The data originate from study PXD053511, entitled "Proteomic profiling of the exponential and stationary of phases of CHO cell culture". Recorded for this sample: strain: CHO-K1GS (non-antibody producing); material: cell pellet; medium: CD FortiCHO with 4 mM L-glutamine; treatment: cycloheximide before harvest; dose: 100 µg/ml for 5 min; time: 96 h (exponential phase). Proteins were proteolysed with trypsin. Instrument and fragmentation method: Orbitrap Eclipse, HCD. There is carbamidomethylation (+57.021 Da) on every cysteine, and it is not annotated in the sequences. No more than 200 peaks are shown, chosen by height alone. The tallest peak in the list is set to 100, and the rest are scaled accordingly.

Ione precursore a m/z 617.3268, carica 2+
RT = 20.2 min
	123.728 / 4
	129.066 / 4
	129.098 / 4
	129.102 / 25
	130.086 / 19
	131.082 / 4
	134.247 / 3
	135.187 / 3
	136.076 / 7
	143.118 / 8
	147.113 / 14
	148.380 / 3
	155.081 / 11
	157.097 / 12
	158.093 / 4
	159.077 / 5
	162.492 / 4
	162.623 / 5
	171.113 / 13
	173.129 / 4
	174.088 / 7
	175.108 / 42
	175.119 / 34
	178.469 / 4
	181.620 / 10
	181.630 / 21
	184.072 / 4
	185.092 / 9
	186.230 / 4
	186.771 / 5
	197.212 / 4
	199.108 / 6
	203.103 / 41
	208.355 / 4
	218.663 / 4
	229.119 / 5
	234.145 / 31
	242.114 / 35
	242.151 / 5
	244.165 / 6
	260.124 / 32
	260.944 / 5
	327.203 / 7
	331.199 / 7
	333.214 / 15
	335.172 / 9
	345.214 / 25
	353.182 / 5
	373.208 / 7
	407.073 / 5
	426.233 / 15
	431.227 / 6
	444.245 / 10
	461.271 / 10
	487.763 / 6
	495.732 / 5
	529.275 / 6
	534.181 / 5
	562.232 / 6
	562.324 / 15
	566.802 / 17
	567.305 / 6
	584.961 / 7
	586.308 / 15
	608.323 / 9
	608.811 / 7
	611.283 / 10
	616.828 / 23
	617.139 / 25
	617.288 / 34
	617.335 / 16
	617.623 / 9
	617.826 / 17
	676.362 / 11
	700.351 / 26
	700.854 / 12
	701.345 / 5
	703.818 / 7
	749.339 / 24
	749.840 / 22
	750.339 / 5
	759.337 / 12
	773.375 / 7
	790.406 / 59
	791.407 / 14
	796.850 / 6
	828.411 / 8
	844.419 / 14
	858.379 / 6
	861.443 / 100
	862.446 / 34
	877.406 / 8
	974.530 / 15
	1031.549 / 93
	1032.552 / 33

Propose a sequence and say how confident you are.
TTGLANNTQVSK
How sure: very high, 99%

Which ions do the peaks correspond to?
861.44 = y8, 1031.55 = y10, 790.41 = y7, 175.11 = a2, 203.10 = b2, 242.11 = b3-H2O, 862.45 = y8 13C, 1032.55 = y10 13C, 260.12 = b3, 234.15 = y2, 345.21 = a4, 129.10 = y1-H2O, 130.09 = y1-NH3, 566.80 = y11++, 562.32 = y5, 426.23 = b5-H2O, 974.53 = y9, 333.21 = y3, 844.42 = y8-NH3, 147.11 = y1, 791.41 = y7 13C, 171.11 = internal GL, 676.36 = y6, 461.27 = y4, 444.25 = b5, 185.09 = b2-H2O, 608.32 = precursor-H2O++, 143.12 = internal GL-CO, 608.81 = precursor-NH3++, 373.21 = b4, 773.38 = b8, 487.76 = y9++, 567.31 = y11++ 13C, 431.23 = y8++, 242.15 = internal GLA, 159.08 = internal TG, 131.08 = internal TG-CO

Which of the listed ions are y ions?
y1, y2, y3, y4, y5, y6, y7, y8, y9, y10 and y11.

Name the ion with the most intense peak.
Peak at m/z 861.443, assigned y8: the last 8 residues (ANNTQVSK), charge 1+.

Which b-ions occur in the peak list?
b2, b3, b4, b5 and b8.